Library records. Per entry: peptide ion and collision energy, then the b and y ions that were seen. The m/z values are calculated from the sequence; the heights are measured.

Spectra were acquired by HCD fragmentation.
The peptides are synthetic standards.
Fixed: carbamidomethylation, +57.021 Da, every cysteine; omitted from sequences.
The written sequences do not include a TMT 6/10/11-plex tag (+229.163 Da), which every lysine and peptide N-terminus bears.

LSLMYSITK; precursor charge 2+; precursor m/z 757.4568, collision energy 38
343.25/999 b_1
376.28/789 y_1
430.29/969 b_2
477.32/869 y_2
543.37/759 b_3
590.41/300 y_3
674.41/619 b_4
677.44/549 y_4
837.47/290 b_5
840.50/410 y_5
924.51/290 b_6
971.54/240 y_6
1037.59/90 b_7
1084.63/100 y_7
1138.64/60 b_8
1171.66/210 y_8

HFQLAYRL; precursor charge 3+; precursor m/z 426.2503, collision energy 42
132.10/10 y_1
184.12/100 b_1++
257.65/20 b_2++
288.20/40 y_2
321.68/50 b_3++
367.23/999 b_1
451.27/80 y_3
514.30/190 b_2
522.30/370 y_4
635.39/90 y_5
642.36/40 b_3
763.45/20 y_6

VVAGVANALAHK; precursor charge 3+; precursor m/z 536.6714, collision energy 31
257.17/639 y_2++
292.69/350 y_3++
329.24/60 b_1
349.23/190 y_4++
376.28/529 y_1
384.75/110 y_5++
428.31/50 b_2
441.77/110 y_6++
477.29/70 y_7++
499.34/50 b_3
513.33/999 y_2
555.34/20 y_9++
556.37/210 b_4
584.37/849 y_3
590.85/30 y_10++
616.87/80 b_11++
640.39/70 y_11++
655.43/450 b_5
697.46/180 y_4
726.47/380 b_6
768.49/60 y_5
840.51/140 b_7
882.54/40 y_6
911.55/280 b_8
953.57/10 y_7
1024.64/70 b_9
1095.67/90 b_10

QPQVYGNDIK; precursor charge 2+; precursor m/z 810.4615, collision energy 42
358.23/999 b_1
376.28/539 y_1
455.28/60 b_2
489.36/559 y_2
583.34/260 b_3
604.39/100 y_3
682.41/90 b_4
718.43/40 y_4
775.45/160 y_5
845.47/30 b_5
938.51/120 y_6
1037.58/50 y_7
1131.56/40 b_8
1262.69/60 y_9

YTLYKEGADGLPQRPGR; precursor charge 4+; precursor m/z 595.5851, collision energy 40
175.12/410 y_1
232.14/40 y_2
243.15/40 y_4++
329.19/400 y_3
355.71/380 y_6++
393.23/160 b_1
412.25/20 y_7++
440.76/999 y_8++
485.29/30 y_4
494.28/220 b_2
498.27/30 y_9++
537.30/40 y_13+++
562.30/120 y_11++
564.35/320 b_5++
607.37/280 b_3
613.35/30 y_5
626.82/40 y_12++
628.87/120 b_6++
657.38/170 b_7++
663.04/50 y_16+++
684.38/40 b_14+++
692.90/50 b_8++
710.41/240 y_6
735.74/60 b_16+++
750.41/509 b_9++
770.43/170 b_4
778.92/400 b_10++
805.45/30 y_13++
835.46/80 b_11++
880.51/140 y_8
948.02/30 b_13++
995.54/30 y_9

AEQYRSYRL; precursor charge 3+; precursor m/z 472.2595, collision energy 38
132.10/80 y_1
269.65/10 y_4++
288.20/90 y_2
301.21/420 b_1
347.70/20 y_5++
429.24/110 y_6++
430.25/999 b_2
439.24/230 b_5++
451.27/170 y_3
482.76/190 b_6++
493.26/190 y_7++
538.30/619 y_4
557.79/120 y_8++
558.31/649 b_3
564.29/559 b_7++
721.37/100 b_4
1127.57/10 b_7

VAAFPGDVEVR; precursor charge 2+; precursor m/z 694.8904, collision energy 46
175.12/939 y_1
274.19/999 y_2
329.24/669 b_1
386.20/50 y_7++
400.28/879 b_2
403.23/60 y_3
471.31/979 b_3
502.30/579 y_4
617.33/40 y_5
618.38/470 b_4
674.35/30 y_6
771.40/130 y_7
887.48/210 b_7
918.47/30 y_8
986.55/10 b_8
989.51/30 y_9
1060.54/60 y_10

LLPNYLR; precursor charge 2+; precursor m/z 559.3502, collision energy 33
175.12/999 y_1
288.20/50 y_2
331.68/10 y_5++
343.25/579 b_1
451.27/40 y_3
456.34/679 b_2
565.31/10 y_4
662.36/320 y_5
667.43/310 b_4
775.45/200 y_6
830.50/230 b_5
943.58/130 b_6